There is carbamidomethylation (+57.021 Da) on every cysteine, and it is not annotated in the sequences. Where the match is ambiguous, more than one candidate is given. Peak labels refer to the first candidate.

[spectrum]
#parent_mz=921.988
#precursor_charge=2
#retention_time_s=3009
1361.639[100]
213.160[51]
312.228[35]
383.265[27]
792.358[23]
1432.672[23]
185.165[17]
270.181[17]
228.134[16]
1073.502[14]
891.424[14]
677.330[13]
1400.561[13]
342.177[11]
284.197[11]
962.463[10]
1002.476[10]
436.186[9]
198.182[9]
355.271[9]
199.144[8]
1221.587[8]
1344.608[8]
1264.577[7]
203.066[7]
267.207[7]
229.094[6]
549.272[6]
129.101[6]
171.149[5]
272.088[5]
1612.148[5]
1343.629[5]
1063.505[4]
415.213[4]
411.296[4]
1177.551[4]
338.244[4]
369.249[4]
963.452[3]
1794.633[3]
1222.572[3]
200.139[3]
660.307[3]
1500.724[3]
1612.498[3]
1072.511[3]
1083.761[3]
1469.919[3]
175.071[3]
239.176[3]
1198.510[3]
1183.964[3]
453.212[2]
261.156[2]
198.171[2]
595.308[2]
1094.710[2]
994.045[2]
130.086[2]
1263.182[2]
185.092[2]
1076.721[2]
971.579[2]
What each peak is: y1-H2O 129.101; y1-NH3 130.086; int. VV-CO 171.149; int. PS 185.092; a2 185.165; int. VV 199.144; b2 213.160; int. VVA 270.181; b3 312.228; int. LVVA 383.265; b4 411.296; y3 436.186; y4 549.272; y5-NH3 660.307; y5 677.330; y6 792.358; y7 891.424; y8 962.463; y9 1063.505; y10 1177.551; y11 1264.577; y12-H2O 1343.629; y12-NH3 1344.608; y12 1361.639; y13 1432.672
First choice: VLVVAPSNTAVDQLCEK (confidence 99%)
Elemental formula: C79H135N21O27S | Share of listed intensity explained: 67% | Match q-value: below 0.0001 | Measured neutral mass: 1841.961 Da | Stretches of unproven order: V1-L2, C15-K17

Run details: Species: Schistosoma mansoni. Experimental condition: material: esophageal fragment; time: adult, 45 days after mouse infection. For digestion, trypsin was used.